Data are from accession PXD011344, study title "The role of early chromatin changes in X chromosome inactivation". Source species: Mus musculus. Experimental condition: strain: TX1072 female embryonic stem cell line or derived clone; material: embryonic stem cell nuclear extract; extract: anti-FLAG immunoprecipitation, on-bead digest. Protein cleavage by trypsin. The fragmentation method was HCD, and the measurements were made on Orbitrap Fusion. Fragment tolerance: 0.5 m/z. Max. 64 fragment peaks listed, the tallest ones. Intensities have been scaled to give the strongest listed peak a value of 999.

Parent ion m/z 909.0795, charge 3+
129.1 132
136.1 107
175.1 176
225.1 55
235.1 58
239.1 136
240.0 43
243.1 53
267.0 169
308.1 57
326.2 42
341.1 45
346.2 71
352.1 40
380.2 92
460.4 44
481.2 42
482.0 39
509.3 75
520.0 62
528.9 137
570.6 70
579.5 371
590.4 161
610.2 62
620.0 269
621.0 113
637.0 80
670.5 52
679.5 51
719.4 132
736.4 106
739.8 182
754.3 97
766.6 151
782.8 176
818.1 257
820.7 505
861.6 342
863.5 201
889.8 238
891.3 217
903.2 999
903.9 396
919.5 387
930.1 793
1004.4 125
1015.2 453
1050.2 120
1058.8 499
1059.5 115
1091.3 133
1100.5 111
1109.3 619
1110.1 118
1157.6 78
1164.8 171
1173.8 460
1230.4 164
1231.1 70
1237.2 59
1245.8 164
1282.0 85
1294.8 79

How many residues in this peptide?
Residues: 25.

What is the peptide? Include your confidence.
YCIETSGIHSSGSMDTHSLESKAER
P(correct): 99%
Other candidates: nothing close

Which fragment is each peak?
* 903.2 = p-H2O^3+
* 930.1 = y17^2+
* 1109.3 = y21^2+
* 820.7 = y23^3+
* 1058.8 = y20^2+
* 1173.8 = y22^2+
* 1015.2 = y19^2+
* 919.5 = y8
* 579.5 = y10^2+
* 861.6 = y16^2+
* 818.1 = y15^2+
* 739.8 = y21^3+
* 782.8 = y22^3+
* 175.1 = y1
* 1164.8 = y22-H2O^2+
* 267.0 = b2
* 1230.4 = y23^2+
* 590.4 = y5
* 528.9 = y9^2+
* 239.1 = a2
* 1091.3 = b10
* 719.4 = y6
* 1004.4 = b9
* 136.1 = immonium Y
* 736.4 = b7-H2O
* 754.3 = b7
* 380.2 = b3
* 1282.0 = y24^2+
* 637.0 = y11^2+
* 1157.6 = y10
* 509.3 = b4
* 610.2 = b5
* 460.4 = y8^2+
* 481.2 = a4
* 352.1 = a3

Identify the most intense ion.
What appears at m/z 903.2 is p-H2O^3+, namely the whole peptide after loss of water.

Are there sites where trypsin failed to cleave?
Missed after K22; count 1.